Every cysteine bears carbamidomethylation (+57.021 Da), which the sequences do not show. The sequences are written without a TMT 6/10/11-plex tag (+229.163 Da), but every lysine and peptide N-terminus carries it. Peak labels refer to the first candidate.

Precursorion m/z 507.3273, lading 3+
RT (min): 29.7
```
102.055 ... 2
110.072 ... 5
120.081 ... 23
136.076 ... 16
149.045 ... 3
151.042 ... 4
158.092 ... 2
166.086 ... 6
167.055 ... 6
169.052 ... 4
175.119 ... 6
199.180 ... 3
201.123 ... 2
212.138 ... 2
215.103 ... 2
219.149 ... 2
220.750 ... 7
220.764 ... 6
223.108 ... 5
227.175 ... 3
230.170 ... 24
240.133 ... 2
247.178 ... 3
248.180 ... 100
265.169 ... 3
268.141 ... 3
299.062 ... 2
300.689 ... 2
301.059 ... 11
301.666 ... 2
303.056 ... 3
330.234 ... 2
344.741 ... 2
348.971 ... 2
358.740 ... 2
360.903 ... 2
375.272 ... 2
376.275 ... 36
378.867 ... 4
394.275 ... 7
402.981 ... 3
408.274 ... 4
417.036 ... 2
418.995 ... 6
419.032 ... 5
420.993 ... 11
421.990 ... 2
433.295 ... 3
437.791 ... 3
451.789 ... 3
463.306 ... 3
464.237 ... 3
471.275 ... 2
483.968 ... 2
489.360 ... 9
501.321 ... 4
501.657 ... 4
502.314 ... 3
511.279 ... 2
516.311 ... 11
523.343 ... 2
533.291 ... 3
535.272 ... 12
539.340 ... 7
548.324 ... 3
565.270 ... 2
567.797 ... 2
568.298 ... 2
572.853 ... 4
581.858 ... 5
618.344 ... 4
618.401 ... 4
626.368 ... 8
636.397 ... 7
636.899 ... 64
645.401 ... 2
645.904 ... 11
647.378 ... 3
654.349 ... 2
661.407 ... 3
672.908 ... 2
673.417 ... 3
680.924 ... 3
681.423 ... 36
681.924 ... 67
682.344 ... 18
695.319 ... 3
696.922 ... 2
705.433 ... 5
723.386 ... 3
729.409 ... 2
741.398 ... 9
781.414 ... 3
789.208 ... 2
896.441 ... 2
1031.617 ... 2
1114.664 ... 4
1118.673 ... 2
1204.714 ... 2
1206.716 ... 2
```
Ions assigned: 376.275 -> y1 | 230.170 -> cleaved tag | 516.311 -> b5^2 | 489.360 -> y2 | 394.275 -> b3^2 | 618.401 -> y3 | 501.657 -> prec-NH3^3 | 501.321 -> prec-H2O^3 | 572.853 -> b6^2 | 451.789 -> b4^2 | 1031.617 -> b5 | 102.055 -> Imm-E
Best match: SKLDELK
Probability correct: 0.90
Molecular formula: C60[13C]12H125N12[15N]3O19 | Calculated mass: 1518.9590 Da | Error: +0.7 ppm | Share of listed intensity explained: 15% | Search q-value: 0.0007 | Taxon: Oceanidesulfovibrio marinus | Measured neutral mass: 1518.960 Da | Residues the ladder does not order: S1-L3
Probably co-isolated: M(ox)SAFVDSYK, 3+, precursor 507.94. Ions: 464.237 -> b2 | 535.272 -> b3 | 539.340 -> y2 | 626.368 -> y3 | 682.344 -> b4 | 741.398 -> y4 | 781.414 -> b5 | 896.441 -> b6

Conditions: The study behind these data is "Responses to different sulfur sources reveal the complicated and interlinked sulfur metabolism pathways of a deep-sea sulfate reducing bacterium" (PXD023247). The origin of the sample is Oceanidesulfovibrio marinus. Conditions of this sample: run type: fraction series; strain: CS1; material: cells. The protease here was trypsin. MS/MS on Q Exactive Plus, fragmentation by HCD.